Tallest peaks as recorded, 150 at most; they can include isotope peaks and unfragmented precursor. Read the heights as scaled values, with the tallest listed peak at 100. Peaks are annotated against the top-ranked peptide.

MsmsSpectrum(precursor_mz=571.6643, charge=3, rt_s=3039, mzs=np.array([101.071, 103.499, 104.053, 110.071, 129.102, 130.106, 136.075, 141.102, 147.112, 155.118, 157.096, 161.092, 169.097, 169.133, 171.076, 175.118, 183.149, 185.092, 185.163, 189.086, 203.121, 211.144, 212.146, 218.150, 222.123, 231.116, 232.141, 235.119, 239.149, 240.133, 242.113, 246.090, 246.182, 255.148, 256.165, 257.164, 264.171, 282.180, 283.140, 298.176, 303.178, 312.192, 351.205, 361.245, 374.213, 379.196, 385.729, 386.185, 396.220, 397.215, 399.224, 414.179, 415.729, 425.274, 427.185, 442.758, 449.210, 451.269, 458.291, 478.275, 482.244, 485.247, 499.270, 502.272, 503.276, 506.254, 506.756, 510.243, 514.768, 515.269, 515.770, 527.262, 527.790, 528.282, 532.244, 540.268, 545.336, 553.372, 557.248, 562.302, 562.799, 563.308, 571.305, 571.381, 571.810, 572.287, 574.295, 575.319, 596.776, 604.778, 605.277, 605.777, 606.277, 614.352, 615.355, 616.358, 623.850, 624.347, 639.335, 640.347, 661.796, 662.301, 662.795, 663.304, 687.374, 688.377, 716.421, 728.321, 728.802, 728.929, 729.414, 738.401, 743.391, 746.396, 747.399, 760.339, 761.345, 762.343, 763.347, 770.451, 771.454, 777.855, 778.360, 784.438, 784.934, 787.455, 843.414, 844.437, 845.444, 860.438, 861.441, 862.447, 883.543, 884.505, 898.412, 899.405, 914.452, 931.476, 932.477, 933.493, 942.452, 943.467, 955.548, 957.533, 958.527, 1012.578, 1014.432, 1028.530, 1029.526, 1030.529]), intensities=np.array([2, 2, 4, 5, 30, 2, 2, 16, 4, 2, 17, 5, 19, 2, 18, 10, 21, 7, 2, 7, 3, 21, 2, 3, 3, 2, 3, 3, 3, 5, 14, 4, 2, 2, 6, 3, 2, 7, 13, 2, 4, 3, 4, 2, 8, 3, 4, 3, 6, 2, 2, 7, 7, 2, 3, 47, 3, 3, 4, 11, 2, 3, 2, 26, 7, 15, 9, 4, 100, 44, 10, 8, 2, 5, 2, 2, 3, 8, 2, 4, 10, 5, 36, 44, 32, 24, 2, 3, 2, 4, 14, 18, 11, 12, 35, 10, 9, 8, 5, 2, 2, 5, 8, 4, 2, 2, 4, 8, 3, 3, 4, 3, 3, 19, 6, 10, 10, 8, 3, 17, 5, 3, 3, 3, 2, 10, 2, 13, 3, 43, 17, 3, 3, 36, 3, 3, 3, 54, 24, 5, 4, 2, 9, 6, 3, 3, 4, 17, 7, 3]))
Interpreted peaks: 101.071 imm. Q | 110.071 imm. H | 169.097 b3-NH3++ | 175.118 y1 | 239.149 b2-H2O | 240.133 b2-NH3 | 257.164 b2 | 264.171 y5-H2O++ | 351.205 b6++ | 385.729 y7++ | 415.729 b7++ | 545.336 y5 | 575.319 y10++ | 623.850 y11++ | 624.347 y11++ M+1 | 728.929 y13++ | 770.451 y7 | 771.454 y7 M+1 | 784.438 y14-NH3++ | 784.934 y14-NH3++ M+1 | 883.543 y8 | 1012.578 y9
Suggested sequence: KQPLPHELPQGTLVR [90%]
Precursor mass error: -1.3 ppm | Intensity explained: 9% | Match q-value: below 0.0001
Looks chimeric with: LPANMIQAQR, 2+, precursor 571.31. Ions: 211.144 b2 | 282.180 b3 | 303.178 y2 | 374.213 y3 | 502.272 y4 | 527.262 b5 | 615.355 y5 | 640.347 b6 | 746.396 y6 | 860.438 y7 | 931.476 y8 | 1028.530 y9

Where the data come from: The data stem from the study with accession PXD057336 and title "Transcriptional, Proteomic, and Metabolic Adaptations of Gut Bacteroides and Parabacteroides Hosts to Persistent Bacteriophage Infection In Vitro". The digest was prepared with trypsin. Spectra were acquired by HCD fragmentation; the instrument was Orbitrap Exploris 480.